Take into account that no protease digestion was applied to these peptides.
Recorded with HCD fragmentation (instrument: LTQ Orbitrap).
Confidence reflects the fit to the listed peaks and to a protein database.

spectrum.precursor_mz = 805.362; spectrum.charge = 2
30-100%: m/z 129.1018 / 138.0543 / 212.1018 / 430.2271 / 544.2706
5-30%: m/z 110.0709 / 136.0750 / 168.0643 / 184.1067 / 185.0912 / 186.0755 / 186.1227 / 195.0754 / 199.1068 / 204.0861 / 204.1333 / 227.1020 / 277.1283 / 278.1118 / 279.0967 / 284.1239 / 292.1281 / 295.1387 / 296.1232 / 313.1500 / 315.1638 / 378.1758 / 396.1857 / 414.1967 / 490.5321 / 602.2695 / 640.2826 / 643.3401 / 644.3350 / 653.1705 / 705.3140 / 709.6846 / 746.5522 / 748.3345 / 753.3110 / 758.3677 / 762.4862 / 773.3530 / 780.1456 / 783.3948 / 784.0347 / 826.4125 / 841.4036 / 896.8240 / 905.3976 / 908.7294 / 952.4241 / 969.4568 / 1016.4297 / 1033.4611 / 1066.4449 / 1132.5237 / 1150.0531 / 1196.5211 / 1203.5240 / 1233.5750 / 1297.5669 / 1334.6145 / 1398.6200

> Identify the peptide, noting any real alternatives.
NPTTYQM(ox)DVNPEGK
Estimated confidence: secure

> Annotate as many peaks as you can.
y1-H2O (129.1018), imm. Y (136.0750), a2 (184.1067), y2-H2O (186.1227), b2-NH3 (195.0754), internal PT (199.1068), y2 (204.1333), b2 (212.1018), internal PE (227.1020), internal PEG (284.1239), internal YQ (292.1281), b3-H2O (295.1387), b3-NH3 (296.1232), b3 (313.1500), y3-H2O (315.1638), b4-H2O (396.1857), b4 (414.1967), y4 (430.2271), y5 (544.2706), y11-H2O 2+ (640.2826), y6 (643.3401), b6 (705.3140), y13 2+ (748.3345), y7 (758.3677), y8-CH4SO (841.4036), y8 (905.3976), y9-CH4SO (969.4568), y9-NH3 (1016.4297), y9 (1033.4611), b9 (1066.4449), y10-CH4SO (1132.5237), y10 (1196.5211), y11-CH4SO (1233.5750), y11 (1297.5669), y12-CH4SO (1334.6145), y12 (1398.6200)

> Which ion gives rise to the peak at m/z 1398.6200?
The ion at m/z 1398.6200 is y12, corresponding to the last 12 residues (TTYQMDVNPEGK), charge 1+.

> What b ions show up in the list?
b2, b3, b4, b6 and b9.

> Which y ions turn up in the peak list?
y2, y4, y5, y6, y7, y8, y9, y10, y11, y12 and y13.